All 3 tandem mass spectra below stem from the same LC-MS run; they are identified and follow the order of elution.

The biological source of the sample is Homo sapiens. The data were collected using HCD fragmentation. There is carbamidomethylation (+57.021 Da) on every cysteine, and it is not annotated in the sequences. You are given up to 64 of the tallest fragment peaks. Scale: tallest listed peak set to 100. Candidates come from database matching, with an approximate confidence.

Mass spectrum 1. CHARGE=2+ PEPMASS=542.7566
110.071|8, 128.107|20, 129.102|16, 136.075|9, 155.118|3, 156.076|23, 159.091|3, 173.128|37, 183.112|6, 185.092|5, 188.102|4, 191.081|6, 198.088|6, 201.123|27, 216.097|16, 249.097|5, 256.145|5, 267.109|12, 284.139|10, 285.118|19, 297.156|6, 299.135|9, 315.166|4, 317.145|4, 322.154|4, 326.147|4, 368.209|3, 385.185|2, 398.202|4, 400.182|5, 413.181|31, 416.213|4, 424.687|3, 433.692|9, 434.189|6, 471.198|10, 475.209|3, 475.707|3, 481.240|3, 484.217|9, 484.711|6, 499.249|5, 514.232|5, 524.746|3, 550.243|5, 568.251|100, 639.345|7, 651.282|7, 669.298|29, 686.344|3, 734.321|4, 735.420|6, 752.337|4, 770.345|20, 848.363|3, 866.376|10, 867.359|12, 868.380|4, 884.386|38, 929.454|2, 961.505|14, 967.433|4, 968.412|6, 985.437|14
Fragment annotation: [(110.071, "imm(H)"), (156.076, "y1+"), (159.091, "imm(W)"), (173.128, "a2+"), (183.112, "b2-H2O+"), (188.102, "internal TN-CO"), (198.088, "internal TN-H2O"), (201.123, "b2+"), (216.097, "internal TN"), (256.145, "internal PW-CO"), (267.109, "y2-H2O+"), (284.139, "internal PW"), (285.118, "y2+"), (297.156, "b3-H2O+"), (299.135, "internal TNT-H2O"), (315.166, "b3+"), (317.145, "internal TNT"), (326.147, "y5-H2O++"), (385.185, "internal TPW"), (398.202, "b4-H2O+"), (413.181, "internal PWE"), (416.213, "b4+"), (433.692, "y7-H2O++"), (434.189, "y7-NH3++"), (471.198, "y3+"), (484.217, "y8-H2O++"), (484.711, "y8-NH3++"), (499.249, "b5-H2O+"), (514.232, "internal TPWE"), (550.243, "y4-H2O+"), (568.251, "y4+"), (651.282, "y5-H2O+"), (669.298, "y5+"), (752.337, "y6-H2O+"), (770.345, "y6+"), (866.376, "y7-H2O+"), (867.359, "y7-NH3+"), (884.386, "y7+"), (967.433, "y8-H2O+"), (968.412, "y8-NH3+"), (985.437, "y8+")]
Peptide: VTNTTPWEH (99%)
Calculated mass: 1083.4985 Da
Error: +0.1 ppm
Explained intensity: 80%
Cleavages seen: 8 of 8

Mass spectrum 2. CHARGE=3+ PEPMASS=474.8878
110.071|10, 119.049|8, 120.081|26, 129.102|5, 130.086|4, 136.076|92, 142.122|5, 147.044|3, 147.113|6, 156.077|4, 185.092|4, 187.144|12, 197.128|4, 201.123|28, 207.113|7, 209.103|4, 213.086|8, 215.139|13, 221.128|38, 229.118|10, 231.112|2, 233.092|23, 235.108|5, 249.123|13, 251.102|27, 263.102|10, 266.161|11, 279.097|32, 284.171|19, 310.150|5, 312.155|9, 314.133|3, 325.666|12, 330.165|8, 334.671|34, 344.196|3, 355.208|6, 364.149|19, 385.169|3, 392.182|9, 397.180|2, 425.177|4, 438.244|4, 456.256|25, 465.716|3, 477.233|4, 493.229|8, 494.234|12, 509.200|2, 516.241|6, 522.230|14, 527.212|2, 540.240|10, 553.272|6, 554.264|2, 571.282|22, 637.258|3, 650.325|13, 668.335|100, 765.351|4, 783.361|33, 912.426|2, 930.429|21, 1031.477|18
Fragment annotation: [(110.071, "imm(H)"), (120.081, "imm(F)"), (129.102, "y1-H2O+"), (130.086, "y1-NH3+"), (136.076, "imm(Y)"), (147.113, "y1+"), (185.092, "internal DP-CO"), (187.144, "internal IT-CO"), (197.128, "internal IT-H2O"), (201.123, "internal DI-CO"), (209.103, "internal AH"), (213.086, "internal DP"), (215.139, "internal IT"), (221.128, "internal TF-CO"), (229.118, "internal DI"), (231.112, "internal TF-H2O"), (235.108, "internal FD-CO"), (249.123, "internal TF"), (251.102, "a2+"), (263.102, "internal FD"), (266.161, "y2-H2O+"), (279.097, "b2+"), (284.171, "y2+"), (310.150, "internal TAH"), (312.155, "internal DIT-H2O"), (314.133, "internal PDT"), (325.666, "y6-H2O++"), (330.165, "internal DIT"), (334.671, "y6++"), (355.208, "y3+"), (364.149, "internal TFD"), (385.169, "internal PDTA"), (392.182, "b3+"), (425.177, "internal DTAH"), (438.244, "y4-H2O+"), (456.256, "y4+"), (465.716, "y8++"), (477.233, "internal DITF"), (493.229, "b4+"), (516.241, "y9++"), (522.230, "internal PDTAH"), (553.272, "y5-H2O+"), (571.282, "y5+"), (650.325, "y6-H2O+"), (668.335, "y6+"), (765.351, "y7-H2O+"), (783.361, "y7+"), (912.426, "y8-H2O+"), (930.429, "y8+"), (1031.477, "y9+")]
Peptide: YDITFDPDTAHK (99%)
Calculated mass: 1421.6463 Da
Error: -3.3 ppm
Explained intensity: 90%
Cleavages seen: 10 of 11

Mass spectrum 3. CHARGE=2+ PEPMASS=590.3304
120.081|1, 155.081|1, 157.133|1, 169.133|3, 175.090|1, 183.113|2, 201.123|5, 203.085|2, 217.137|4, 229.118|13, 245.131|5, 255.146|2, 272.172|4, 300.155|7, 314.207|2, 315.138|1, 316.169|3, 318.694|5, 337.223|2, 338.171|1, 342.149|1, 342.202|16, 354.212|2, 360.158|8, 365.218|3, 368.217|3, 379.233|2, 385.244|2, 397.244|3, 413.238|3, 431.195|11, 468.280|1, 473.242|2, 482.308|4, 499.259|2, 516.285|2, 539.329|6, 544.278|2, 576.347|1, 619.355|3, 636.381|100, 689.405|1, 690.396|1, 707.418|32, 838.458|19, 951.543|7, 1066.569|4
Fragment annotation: [(155.081, "internal PG"), (175.090, "internal MA-CO"), (201.123, "a2+"), (203.085, "internal MA"), (217.137, "internal LM-CO"), (229.118, "b2+"), (245.131, "internal LM"), (255.146, "y2-NH3+"), (272.172, "y2+"), (314.207, "a3+"), (316.169, "internal LMA"), (318.694, "y6++"), (342.202, "b3+"), (354.212, "y7++"), (360.158, "internal DLM"), (365.218, "internal PGPL"), (431.195, "internal DLMA"), (473.242, "b4+"), (482.308, "y4+"), (516.285, "a5+"), (539.329, "y5+"), (544.278, "b5+"), (619.355, "y6-NH3+"), (636.381, "y6+"), (690.396, "y7-NH3+"), (707.418, "y7+"), (838.458, "y8+"), (951.543, "y9+"), (1066.569, "y10+")]
Peptide: LDLMAPGPLPR (99%)
Calculated mass: 1178.6482 Da
Error: -1.6 ppm
Explained intensity: 88%
Cleavages seen: 8 of 10